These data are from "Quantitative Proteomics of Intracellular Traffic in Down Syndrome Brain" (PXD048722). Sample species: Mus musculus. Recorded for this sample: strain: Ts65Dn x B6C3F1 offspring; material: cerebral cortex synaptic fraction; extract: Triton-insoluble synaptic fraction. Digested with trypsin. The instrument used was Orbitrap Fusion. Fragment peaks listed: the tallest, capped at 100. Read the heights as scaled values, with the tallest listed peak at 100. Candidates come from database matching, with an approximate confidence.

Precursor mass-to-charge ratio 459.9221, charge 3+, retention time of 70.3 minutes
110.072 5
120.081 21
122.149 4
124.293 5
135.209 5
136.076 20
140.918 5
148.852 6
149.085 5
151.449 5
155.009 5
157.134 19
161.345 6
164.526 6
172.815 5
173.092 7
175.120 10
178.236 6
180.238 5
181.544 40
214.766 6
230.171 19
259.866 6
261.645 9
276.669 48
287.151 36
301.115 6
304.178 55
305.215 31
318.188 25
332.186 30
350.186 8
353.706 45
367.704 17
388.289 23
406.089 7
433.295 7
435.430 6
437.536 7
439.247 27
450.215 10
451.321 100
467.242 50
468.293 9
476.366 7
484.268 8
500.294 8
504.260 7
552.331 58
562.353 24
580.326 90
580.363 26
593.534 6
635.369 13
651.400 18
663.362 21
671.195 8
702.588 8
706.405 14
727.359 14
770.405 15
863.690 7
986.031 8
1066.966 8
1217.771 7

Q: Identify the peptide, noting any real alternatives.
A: FRYLM[+15.9949]AEK[+304.2071] [near certain, 99%]

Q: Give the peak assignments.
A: 120.081 (imm F) | 136.076 (imm Y) | 287.151 (b2-NH3) | 304.178 (b2) | 305.215 (cleaved tag) | 439.247 (a3) | 450.215 (b3-NH3) | 451.321 (y1) | 467.242 (b3) | 552.331 (a4) | 562.353 (y2-H2O) | 580.326 (b4) | 580.363 (y2) | 651.400 (y3) | 663.362 (b5-CH4SO) | 727.359 (b5)

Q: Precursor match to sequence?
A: Expected m/z 459.9222; deviation -0.2 ppm.

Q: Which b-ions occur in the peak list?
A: b2, b3, b4 and b5.

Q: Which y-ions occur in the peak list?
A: y1, y2 and y3.

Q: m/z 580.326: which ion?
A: Assignment for m/z 580.326: b4, i.e. the first 4 residues (FRYL), charge 1+.